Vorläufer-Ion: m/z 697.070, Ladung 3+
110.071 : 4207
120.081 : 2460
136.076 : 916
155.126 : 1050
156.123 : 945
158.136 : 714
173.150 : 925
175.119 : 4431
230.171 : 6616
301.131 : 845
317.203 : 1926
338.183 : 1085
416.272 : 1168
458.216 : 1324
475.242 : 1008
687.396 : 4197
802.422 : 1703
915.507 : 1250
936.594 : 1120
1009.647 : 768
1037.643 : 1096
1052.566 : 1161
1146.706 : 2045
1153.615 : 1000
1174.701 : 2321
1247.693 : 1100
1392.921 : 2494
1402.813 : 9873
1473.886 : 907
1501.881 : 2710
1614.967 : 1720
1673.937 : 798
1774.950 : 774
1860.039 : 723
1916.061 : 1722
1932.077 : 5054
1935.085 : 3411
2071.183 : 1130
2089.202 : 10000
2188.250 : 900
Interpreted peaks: 2089.202 is precursor, 1402.813 is b8, 230.171 is tag ion, 175.119 is y1, 110.071 is Imm-H, 687.396 is y5, 1501.881 is b9, 1174.701 is b6, 1146.706 is a6, 317.203 is b1, 1614.967 is b10, 802.422 is y6, 458.216 is y3-NH3, 915.507 is y7, 416.272 is b2, 1052.566 is y8, 936.594 is b4, 1037.643 is b5, 338.183 is y2, 475.242 is y3, 1153.615 is y9, 136.076 is Imm-Y, 1473.886 is a9, 301.131 is internal HY, 1673.937 is y11, 1009.647 is a5
Peptide call: (+229.16)-SVYK(+229.16)THIDVIHYR
Reliability: 99%
Modified residues: a TMT 6/10/11-plex tag on the N-terminus and a TMT 6/10/11-plex tag on K4
Elemental formula: C91[13C]8H155N23[15N]2O24
Calculated mass: 2088.1886 Da
Explained intensity: 74%
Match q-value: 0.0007
Source protein: DNA replication licensing factor MCM4 (MCM4, P33991)
Species: Homo sapiens
Precursor neutral mass: 2088.188 Da
Stretches of unproven order: Y3-K4

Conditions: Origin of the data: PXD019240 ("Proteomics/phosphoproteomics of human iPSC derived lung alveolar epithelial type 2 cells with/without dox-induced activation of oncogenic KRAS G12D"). Taxon: Homo sapiens. Conditions of this sample: strain: iPSC line with NKX2-1 GFP and SFTPC tdTomato reporters; material: iPSC-derived alveolar epithelial type 2 cells; genotype: doxycycline-inducible KRAS G12D in AAVS1; extract: whole proteome; tmt mix: doxycycline vs vehicle. The protease used was trypsin. Spectrometer: Q Exactive HF-X. Where isotope peaks gave a fragment's charge, it was converted to its singly charged m/z.